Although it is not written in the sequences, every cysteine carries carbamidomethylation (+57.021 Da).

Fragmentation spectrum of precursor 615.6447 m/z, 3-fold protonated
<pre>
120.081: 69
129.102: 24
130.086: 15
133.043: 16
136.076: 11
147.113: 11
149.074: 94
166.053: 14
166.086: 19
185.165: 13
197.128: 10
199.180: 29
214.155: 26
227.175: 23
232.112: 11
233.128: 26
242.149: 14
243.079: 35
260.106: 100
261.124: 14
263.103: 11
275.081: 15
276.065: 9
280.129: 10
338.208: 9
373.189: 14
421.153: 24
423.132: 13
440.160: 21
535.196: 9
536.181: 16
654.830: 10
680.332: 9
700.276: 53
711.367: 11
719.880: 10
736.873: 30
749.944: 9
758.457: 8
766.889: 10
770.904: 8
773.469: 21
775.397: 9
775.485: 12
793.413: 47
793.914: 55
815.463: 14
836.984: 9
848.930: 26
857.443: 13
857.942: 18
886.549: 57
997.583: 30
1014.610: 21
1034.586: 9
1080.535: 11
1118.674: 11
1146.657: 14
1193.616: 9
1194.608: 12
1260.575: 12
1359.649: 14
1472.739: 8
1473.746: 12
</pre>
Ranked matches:
1. MQILVERFKPYCNF 99%
Mods: only the fixed ones
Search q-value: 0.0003
Neutral mass: 1843.912 Da
Cleavage: one end was not made by the enzyme
Stretches of unproven order: E6-K9, P10-Y11
Peak assignments:
120.08	F immonium
133.04	C(cam) immonium
136.08	Y immonium
166.09	y1
232.11	a2
243.08	b2-NH3
260.11	b2
263.10	y2-NH3
280.13	y2
373.19	b3
421.15	int. PYC
423.13	y3-NH3
440.16	y3
535.20	int. PYCN
680.33	y10²⁺
700.28	y5
736.87	y11²⁺
793.41	y12²⁺
793.91	y12²⁺ iso1
848.93	y13-NH3²⁺
857.44	y13²⁺
857.94	y13²⁺ iso1
1260.58	y9
1359.65	y10
1472.74	y11
1473.75	y11 iso1

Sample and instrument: The enzyme used for digestion was trypsin. The spectra come from Orbitrap Exploris 480, and fragmentation was by HCD.